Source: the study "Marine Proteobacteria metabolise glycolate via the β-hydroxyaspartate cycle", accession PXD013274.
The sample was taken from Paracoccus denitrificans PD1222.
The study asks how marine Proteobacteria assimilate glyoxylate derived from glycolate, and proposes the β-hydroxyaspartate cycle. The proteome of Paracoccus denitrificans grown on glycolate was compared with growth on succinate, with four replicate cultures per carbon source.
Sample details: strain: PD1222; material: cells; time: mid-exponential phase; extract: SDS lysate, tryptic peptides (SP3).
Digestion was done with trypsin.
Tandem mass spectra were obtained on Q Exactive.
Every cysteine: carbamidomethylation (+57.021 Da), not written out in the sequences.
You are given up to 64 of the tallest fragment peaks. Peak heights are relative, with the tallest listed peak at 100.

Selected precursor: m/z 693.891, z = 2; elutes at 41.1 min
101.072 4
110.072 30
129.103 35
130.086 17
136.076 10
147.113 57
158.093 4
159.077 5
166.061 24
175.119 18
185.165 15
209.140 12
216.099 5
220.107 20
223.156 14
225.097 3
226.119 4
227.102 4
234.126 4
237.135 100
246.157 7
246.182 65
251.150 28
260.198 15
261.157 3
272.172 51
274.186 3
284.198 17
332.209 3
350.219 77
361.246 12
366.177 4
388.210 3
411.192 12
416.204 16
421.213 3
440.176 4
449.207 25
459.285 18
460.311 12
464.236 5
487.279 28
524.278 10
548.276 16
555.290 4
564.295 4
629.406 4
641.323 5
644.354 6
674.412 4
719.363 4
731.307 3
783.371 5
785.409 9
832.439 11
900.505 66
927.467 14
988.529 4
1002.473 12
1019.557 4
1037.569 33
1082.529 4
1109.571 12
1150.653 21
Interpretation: VHLHPEVDVTIK (99%)
Mods: none; Elemental formula: C63H103N17O18; Theoretical neutral mass: 1385.7667 Da; From protein: Large ribosomal subunit protein bL9 (rplI, A1B0F6); Position in protein: 130-141; Species: Paracoccus denitrificans; Observed mass: 1385.767 Da; Order not shown by the fragments: P5-E6, V7-D8
Peak annotations:
101.072 4 n/a
110.072 30 imm(H)
129.103 35 y1-H2O
130.086 17 y1-NH3
136.076 10 n/a
147.113 57 y1
158.093 4 n/a
159.077 5 n/a
166.061 24 n/a
175.119 18 n/a
185.165 15 n/a
209.140 12 a2
216.099 5 n/a
220.107 20 n/a
223.156 14 int HL-CO
225.097 3 n/a
226.119 4 n/a
227.102 4 int PE
234.126 4 n/a
237.135 100 b2
246.157 7 n/a
246.182 65 n/a
251.150 28 int HL
260.198 15 y2
261.157 3 n/a
272.172 51 n/a
274.186 3 n/a
284.198 17 n/a
332.209 3 b3-H2O
350.219 77 b3
361.246 12 y3
366.177 4 n/a
388.210 3 int HLH
411.192 12 n/a
416.204 16 n/a
421.213 3 n/a
440.176 4 n/a
449.207 25 n/a
459.285 18 a4
460.311 12 y4
464.236 5 b8^2
487.279 28 b4
524.278 10 n/a
548.276 16 n/a
555.290 4 b10-H2O^2
564.295 4 b10^2
629.406 4 n/a
641.323 5 n/a
644.354 6 y11^2
674.412 4 y6
719.363 4 n/a
731.307 3 n/a
783.371 5 n/a
785.409 9 n/a
832.439 11 n/a
900.505 66 y8
927.467 14 b8
988.529 4 n/a
1002.473 12 n/a
1019.557 4 y9-H2O
1037.569 33 y9
1082.529 4 n/a
1109.571 12 b10-H2O
1150.653 21 y10